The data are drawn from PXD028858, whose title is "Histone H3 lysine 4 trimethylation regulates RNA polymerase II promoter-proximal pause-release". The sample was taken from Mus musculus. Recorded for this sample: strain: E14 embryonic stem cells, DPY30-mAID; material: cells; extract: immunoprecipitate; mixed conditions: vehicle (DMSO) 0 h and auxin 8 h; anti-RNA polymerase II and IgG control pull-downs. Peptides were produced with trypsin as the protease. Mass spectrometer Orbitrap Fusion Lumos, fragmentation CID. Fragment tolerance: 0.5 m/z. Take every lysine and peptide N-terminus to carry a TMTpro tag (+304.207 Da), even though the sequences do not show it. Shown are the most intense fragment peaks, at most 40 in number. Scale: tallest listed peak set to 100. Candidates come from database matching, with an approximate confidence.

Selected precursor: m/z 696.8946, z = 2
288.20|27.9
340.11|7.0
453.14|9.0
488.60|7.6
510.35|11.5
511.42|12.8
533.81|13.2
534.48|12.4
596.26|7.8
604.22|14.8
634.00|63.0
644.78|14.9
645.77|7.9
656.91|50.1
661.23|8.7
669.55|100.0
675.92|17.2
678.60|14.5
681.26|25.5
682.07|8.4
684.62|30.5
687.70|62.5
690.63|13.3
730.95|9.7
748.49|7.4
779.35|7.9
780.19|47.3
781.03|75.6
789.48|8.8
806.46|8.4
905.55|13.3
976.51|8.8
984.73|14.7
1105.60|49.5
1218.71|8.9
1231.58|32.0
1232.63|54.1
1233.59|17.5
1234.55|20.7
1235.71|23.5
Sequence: GLEW[Oxidation]VAEIR, 0.90
PTMs: oxidation on W4
Formula: C57[13C]7H102N14[15N]2O18
Calculated monoisotopic mass: 1391.7734 Da
Intensity explained: 21%
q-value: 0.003
Ions assigned: 288.20: y(2) | 789.48: y(6) | 604.22: b(3) | 806.46: b(4) | 905.55: b(5) | 976.51: b(6) | 1105.60: b(7) | 1218.71: b(8) | 687.70: p-H2O^2